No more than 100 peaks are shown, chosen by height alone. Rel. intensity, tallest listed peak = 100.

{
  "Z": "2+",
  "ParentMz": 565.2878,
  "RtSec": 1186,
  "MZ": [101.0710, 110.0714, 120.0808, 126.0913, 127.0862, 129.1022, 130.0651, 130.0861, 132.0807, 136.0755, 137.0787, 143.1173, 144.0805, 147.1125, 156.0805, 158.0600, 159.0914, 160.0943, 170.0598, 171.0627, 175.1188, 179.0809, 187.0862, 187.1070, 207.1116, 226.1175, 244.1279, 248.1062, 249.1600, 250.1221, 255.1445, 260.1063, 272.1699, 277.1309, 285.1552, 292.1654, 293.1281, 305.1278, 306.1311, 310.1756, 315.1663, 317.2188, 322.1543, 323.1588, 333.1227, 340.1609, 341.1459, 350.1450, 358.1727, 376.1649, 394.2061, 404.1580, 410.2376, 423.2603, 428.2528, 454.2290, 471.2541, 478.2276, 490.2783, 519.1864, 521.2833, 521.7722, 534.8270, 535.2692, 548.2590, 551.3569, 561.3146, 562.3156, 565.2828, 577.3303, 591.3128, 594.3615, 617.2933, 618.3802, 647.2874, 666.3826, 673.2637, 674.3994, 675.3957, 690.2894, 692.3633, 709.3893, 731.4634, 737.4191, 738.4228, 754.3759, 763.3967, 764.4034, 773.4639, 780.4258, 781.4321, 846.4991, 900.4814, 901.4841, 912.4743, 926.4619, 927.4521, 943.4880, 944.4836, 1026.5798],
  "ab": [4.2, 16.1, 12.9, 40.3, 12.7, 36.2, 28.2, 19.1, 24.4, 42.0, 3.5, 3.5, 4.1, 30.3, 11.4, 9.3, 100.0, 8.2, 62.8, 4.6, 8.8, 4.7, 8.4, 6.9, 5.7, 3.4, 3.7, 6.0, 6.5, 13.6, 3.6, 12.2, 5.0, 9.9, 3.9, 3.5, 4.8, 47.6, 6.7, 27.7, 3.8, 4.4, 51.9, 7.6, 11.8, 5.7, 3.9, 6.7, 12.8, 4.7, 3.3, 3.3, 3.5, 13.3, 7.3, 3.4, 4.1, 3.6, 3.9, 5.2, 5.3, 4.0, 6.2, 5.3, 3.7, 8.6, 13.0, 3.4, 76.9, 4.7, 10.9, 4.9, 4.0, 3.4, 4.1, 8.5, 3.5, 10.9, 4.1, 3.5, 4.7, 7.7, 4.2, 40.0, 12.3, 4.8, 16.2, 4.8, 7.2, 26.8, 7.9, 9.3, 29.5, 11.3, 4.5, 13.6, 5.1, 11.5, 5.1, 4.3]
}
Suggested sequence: WYADK(+43.01)LYK (0.90)
PTMs: carbamylation on K5
Calculated monoisotopic mass: 1128.5604 Da
Error: +0.6 ppm
Bond coverage: 7 of 7
Species: Streptomyces coelicolor
Observed mass: 1128.561 Da
Order taken from the database: none
Fragment ions: [(129.1022, "y1-H2O"), (130.0861, "y1-NH3"), (136.0755, "imm. Y"), (137.0787, "imm. Y M+1"), (147.1125, "y1"), (159.0914, "imm. W"), (160.0943, "imm. W M+1"), (292.1654, "y2-H2O"), (310.1756, "y2"), (322.1543, "a2"), (323.1588, "a2 M+1"), (358.1727, "ADK(+43.01) internal"), (423.2603, "y3"), (471.2541, "ADK(+43.01)L internal"), (577.3303, "y4-NH3"), (594.3615, "y4"), (690.2894, "b5-NH3"), (692.3633, "y5-NH3"), (709.3893, "y5"), (763.3967, "y6-NH3"), (764.4034, "y6-NH3 M+1"), (780.4258, "y6"), (781.4321, "y6 M+1"), (926.4619, "y7-NH3"), (943.4880, "y7"), (944.4836, "y7 M+1")]

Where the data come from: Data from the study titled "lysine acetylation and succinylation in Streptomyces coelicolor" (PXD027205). Organism: Streptomyces coelicolor. Recorded for this sample: strain: M145; material: mycelium cells; medium: TSB with 50 mM glucose; time: log phase, 2 days. Protein cleavage by trypsin. Peptides were fragmented with HCD and the spectra were recorded on Q Exactive HF-X.